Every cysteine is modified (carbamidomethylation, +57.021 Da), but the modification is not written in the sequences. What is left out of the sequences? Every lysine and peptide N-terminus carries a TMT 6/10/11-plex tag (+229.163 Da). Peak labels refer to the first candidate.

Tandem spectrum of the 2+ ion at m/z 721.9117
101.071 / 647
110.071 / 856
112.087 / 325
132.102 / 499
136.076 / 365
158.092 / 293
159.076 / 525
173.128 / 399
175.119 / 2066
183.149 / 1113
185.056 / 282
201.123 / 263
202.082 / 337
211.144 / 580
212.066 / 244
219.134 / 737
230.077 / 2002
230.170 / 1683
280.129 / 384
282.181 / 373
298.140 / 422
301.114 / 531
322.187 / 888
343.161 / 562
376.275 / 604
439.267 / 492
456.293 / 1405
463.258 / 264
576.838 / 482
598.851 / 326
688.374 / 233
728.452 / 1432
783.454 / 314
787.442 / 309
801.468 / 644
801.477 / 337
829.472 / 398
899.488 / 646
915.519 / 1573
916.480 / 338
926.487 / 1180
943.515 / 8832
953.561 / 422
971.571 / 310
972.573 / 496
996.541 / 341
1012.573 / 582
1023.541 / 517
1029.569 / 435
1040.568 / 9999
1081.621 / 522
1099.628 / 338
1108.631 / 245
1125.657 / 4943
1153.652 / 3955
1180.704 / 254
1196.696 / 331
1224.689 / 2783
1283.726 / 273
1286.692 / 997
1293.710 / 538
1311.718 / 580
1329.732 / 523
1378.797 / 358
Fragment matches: R-NH3 immonium 112.087, y1 132.102, int. AS 159.076, int. PI-CO 183.149, y2-H2O 201.123, int. PI 211.144, y2 219.134, whole tag 230.170, int. PIA 282.181, b7-H2O^2 463.258, a6 801.477, b6 829.472, a7 915.519, b7-NH3 926.487, b7 943.515, a8 1012.573, b8-NH3 1023.541, b8 1040.568, a9 1125.657, b9 1153.652, a10 1196.696, b10 1224.689, a11 1283.726, b11-H2O 1293.710, b11 1311.718
Best match: GRPTSTNPIASI - firm, 99%
Modified residues: only the fixed ones | Calculated mass: 1441.8092 Da | Matched intensity: 66% | Bond coverage: 6 of 11 | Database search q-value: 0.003 | Protein: Isocitrate dehydrogenase [NADP], mitochondrial (IDH2, P48735) | Location: 361-372 | Organism: Homo sapiens

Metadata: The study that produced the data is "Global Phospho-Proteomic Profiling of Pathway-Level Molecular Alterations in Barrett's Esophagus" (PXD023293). Sample: Homo sapiens. Sample details: material: esophageal biopsy; multiplexed: Barrett's esophagus, paired adjacent normal and non-Barrett's control biopsies. The proteins were cleaved with trypsin. The peptides were measured on Q Exactive HF-X. The peak lists were processed by MaxQuant, which moves fragments of known charge to their 1+ m/z.